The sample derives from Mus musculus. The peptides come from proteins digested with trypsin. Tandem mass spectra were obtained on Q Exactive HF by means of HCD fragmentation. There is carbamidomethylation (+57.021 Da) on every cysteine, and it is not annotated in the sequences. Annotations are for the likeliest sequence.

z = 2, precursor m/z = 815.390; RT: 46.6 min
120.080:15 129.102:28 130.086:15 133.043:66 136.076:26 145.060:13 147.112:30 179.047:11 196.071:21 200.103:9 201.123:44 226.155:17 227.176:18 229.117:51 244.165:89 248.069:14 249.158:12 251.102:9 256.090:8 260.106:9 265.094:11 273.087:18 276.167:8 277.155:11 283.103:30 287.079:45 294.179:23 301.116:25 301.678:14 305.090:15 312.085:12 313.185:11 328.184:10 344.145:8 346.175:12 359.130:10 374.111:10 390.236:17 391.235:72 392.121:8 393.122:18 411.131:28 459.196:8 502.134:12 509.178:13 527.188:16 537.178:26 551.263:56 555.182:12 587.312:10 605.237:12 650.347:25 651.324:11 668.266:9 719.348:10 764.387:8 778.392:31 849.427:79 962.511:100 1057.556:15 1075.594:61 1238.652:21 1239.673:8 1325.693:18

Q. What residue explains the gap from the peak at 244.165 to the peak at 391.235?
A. The separation is 147.070, consistent with phenylalanine (F) at residue mass 147.068.

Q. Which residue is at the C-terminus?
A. Lysine [K].

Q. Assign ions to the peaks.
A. immonium F = 120.08 | y1-H2O = 129.10 | y1-NH3 = 130.09 | immonium C(cam) = 133.04 | immonium Y = 136.08 | b2 = 145.06 | y1 = 147.11 | int. AQ = 200.10 | y2-H2O = 226.16 | int. IL = 227.18 | y2 = 244.17 | int. SC = 248.07 | int. YI-CO = 249.16 | int. SY = 251.10 | int. VC = 260.11 | int. YI = 277.16 | b3-H2O = 287.08 | b3 = 305.09 | int. LAQ = 313.19 | b4-H2O = 374.11 | int. YIL = 390.24 | y3 = 391.24 | b4 = 392.12 | int. CSY-H2O = 393.12 | int. CSY = 411.13 | a5 = 527.19 | b5-H2O = 537.18 | y4 = 551.26 | b5 = 555.18 | b6 = 668.27 | y6 = 778.39 | y7 = 849.43 | y8 = 962.51 | y9 = 1075.59 | y10 = 1238.65 | y11 = 1325.69

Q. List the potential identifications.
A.
1. GSCSYILAQVCFPK - very strong

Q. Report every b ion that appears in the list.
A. b2, b3, b4, b5 and b6.

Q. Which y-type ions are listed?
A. y1, y2, y3, y4, y6, y7, y8, y9, y10 and y11.

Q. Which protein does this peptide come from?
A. Mucin-2 (Fcgbpl1, E9PVG8), residues 2052 to 2065.

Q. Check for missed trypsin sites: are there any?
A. None present.